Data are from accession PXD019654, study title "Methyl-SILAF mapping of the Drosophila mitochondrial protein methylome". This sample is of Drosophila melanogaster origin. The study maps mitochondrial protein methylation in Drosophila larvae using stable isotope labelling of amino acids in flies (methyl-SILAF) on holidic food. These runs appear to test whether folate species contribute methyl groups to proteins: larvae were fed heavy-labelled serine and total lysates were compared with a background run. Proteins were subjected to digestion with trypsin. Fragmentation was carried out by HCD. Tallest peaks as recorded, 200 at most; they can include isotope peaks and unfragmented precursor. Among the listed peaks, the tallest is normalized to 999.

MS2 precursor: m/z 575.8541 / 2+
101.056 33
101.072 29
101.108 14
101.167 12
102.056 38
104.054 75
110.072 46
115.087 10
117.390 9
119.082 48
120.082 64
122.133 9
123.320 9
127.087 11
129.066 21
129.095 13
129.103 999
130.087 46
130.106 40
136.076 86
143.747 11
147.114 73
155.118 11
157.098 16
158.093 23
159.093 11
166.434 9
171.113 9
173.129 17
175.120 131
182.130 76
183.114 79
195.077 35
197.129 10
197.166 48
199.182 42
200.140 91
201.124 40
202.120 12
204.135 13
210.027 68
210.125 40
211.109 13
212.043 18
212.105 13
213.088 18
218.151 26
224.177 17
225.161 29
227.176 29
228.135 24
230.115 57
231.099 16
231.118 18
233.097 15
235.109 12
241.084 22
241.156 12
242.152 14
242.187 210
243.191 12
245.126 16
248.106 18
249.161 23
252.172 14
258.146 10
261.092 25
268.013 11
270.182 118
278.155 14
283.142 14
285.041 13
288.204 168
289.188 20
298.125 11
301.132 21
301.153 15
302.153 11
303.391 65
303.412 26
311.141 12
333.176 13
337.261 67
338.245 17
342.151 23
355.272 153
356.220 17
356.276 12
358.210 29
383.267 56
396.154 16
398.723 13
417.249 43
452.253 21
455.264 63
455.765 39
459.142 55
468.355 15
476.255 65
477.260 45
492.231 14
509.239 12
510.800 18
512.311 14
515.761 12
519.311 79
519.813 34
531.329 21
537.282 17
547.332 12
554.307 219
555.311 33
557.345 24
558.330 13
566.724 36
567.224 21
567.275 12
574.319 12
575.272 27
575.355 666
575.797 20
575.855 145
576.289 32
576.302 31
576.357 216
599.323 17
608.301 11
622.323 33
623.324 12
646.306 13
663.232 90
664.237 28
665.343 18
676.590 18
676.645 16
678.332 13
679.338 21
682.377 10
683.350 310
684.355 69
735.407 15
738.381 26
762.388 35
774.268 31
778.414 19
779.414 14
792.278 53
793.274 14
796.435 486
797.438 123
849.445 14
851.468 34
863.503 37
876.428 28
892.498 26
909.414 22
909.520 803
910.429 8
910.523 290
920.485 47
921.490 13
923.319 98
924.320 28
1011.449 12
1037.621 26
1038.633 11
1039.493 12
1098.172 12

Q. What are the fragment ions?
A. 175.120 y1 +R; 288.204 y2 +L; 417.249 y3 +E; 554.307 y4 +H; 683.350 y5 +E; 796.435 y6 +L; 398.723 y6^2; 909.520 y7 +L; 455.264 y7^2; 1037.621 y8 +K; 519.311 y8^2; 242.187 b2 +LK; 355.272 b3 +L; 468.355 b4 +L; 863.503 b7 +EHE; 158.093 y1-17; 537.282 y4-17; 665.343 y5-18; 333.176 y5-18^2; 892.498 y7-17; 510.800 y8-17^2; 224.177 b2-18; 225.161 b2-17; 337.261 b3-18; 338.245 b3-17; 575.855 prec^2; 199.182 int. LL-28; 227.176 int. LL; 356.220 int. LLE; 396.154 int. EHE; 509.239 int. LEHE; 101.108 imm K; 102.056 imm E; 110.072 imm H; 243.191 b2 iso1; 356.276 b3 iso1; 455.765 y7^2 iso1; 519.813 y8^2 iso1; 555.311 y4 iso1; 684.355 y5 iso1; 797.438 y6 iso1; 910.523 y7 iso1; 1038.633 y8 iso1

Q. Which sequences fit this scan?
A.
  LKLLEHELR (very strong, 99%)

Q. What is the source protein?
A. ATPase family AAA domain-containing protein 3A homolog (bor, Q9VEX6), residues 192 to 200.

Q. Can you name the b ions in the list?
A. b2, b3, b4 and b7.

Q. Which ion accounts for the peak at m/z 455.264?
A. The peak at m/z 455.264 is assigned to y7^2, which represents the last 7 residues (LLEHELR), charge 2+.

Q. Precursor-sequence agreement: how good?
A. The expected m/z is 575.8508, making the error +5.8 ppm.